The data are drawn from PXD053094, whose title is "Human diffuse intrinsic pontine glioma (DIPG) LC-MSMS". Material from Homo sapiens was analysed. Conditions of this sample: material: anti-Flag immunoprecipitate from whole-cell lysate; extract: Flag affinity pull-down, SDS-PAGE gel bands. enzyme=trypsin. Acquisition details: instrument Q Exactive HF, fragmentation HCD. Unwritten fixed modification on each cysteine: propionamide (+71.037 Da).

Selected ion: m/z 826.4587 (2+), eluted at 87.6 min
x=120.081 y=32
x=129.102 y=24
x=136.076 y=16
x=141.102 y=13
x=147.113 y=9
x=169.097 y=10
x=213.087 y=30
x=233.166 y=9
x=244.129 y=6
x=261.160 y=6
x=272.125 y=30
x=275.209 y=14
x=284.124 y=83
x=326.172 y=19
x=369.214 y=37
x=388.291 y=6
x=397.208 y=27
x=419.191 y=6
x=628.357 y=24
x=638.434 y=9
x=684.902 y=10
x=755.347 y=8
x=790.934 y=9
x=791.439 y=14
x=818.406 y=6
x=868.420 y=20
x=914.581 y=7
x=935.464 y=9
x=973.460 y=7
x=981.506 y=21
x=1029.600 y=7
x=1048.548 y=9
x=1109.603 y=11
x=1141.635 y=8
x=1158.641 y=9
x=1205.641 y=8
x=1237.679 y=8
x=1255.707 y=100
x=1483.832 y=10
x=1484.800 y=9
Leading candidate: APDLPEDLYHLIKK
Confidence: 99%
Runners-up: none
PTMs: none | Mass error: +2.9 ppm | Matched intensity: 72% | Organism: Homo sapiens | Peptide ends: one end was not made by the enzyme
Fragment matches:
y(1): 147.11
y(2): 275.21
y(3): 388.29
y(5): 638.43
y(7): 914.58
y(8): 1029.60
y(9): 1158.64
y(10): 1255.71
y(10)++: 628.36
y(11)++: 684.90
y(12): 1483.83
y(13)++: 790.93
b(2): 169.10
b(3): 284.12
b(4): 397.21
y(1)-H2O: 129.10
y(9)-NH3: 1141.64
y(10)-H2O: 1237.68
a(2): 141.10
a(4): 369.21
internal-PD: 213.09
internal-PDL: 326.17
Y immonium: 136.08
y(13)++ isotope: 791.44